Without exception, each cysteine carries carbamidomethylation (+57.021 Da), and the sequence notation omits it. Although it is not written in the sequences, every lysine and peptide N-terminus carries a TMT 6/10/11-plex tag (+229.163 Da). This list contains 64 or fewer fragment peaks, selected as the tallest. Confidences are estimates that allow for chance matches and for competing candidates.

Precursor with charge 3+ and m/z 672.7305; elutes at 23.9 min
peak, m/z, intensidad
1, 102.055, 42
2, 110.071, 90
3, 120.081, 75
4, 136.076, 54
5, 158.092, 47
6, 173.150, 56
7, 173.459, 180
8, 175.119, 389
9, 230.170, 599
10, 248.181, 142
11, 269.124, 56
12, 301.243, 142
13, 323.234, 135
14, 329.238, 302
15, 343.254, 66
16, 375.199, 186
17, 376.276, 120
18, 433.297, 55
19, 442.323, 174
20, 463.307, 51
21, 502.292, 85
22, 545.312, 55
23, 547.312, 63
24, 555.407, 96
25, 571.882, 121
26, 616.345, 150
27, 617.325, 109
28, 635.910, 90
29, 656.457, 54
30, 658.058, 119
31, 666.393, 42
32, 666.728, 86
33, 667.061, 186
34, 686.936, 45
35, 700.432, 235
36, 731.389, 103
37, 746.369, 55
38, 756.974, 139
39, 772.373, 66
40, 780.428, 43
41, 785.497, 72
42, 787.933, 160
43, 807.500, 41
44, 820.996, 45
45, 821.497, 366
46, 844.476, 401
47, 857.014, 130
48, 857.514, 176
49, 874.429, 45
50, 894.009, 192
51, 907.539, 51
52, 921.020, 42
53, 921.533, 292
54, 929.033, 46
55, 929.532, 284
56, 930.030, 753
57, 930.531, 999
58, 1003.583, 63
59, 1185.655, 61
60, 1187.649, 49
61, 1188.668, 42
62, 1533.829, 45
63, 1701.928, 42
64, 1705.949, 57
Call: VILTEKQELEAER
How sure: 0.99
PTMs: only the fixed ones | Formula: C83[13C]8H156N20[15N]2O28 | Calculated monoisotopic mass: 2015.1669 Da | Precursor error: +1.4 ppm | Bonds covered: 12 of 12 | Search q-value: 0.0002 | Organism: Homo sapiens | Observed mass: 2015.170 Da
What each peak is: cleaved tag 230.170, y(12)++ 844.476, y(1) 175.119, b(10)++ 821.497, b(1) 329.238, b(12)++ 921.533, b(8)++ 700.432, prec-H2O+++ iso1 667.061, y(3) 375.199, b(11)++ iso1 857.514, b(2) 442.323, y(11)++ 787.933, y(8)++ 616.345, a(1) 301.243, b(9)++ 756.974, b(11)++ 857.014, b(6)++ 571.882, y(5) 617.325, y(10)++ 731.389, b(3) 555.407, b(7)++ 635.910, prec-H2O+++ 666.728, b(5) 785.497, y(6) 746.369, b(4) 656.457, y(1)-NH3 158.092, y(7) 874.429, Imm-E 102.055

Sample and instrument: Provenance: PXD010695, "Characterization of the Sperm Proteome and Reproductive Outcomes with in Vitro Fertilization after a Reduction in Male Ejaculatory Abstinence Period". Material from Homo sapiens was analysed. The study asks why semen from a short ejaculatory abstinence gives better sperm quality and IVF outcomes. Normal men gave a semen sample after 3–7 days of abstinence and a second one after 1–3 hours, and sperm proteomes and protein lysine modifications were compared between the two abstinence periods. Sample conditions: material: sperm from semen; clinical group: normal. Protein digestion was performed with trypsin. Acquired on Orbitrap Fusion with HCD.